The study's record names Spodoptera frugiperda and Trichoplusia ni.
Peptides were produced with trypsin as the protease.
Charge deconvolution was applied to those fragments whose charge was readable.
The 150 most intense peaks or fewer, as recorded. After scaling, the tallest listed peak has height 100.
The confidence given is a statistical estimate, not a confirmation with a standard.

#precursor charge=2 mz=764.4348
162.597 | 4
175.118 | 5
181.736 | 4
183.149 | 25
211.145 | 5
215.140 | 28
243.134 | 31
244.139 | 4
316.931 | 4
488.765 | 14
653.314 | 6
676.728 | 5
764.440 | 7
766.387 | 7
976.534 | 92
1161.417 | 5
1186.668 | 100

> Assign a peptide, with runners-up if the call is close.
- ELVPIPILEAMFR, probability 95%
- ELVPLPILEAMFR, probability 5%

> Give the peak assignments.
y1 175.118, y5 653.314, y6 766.387, y8 976.534, y8(2+) 488.765, y10 1186.668, b2 243.134, a2 215.140, int PI-28 183.149, int PI 211.145, b2+i 244.139

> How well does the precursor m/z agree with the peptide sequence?
The deviation from the calculated m/z of 764.4338 is +1.3 ppm.

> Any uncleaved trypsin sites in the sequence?
No missed cleavages.

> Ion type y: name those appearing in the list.
y1, y5, y6, y8 and y10.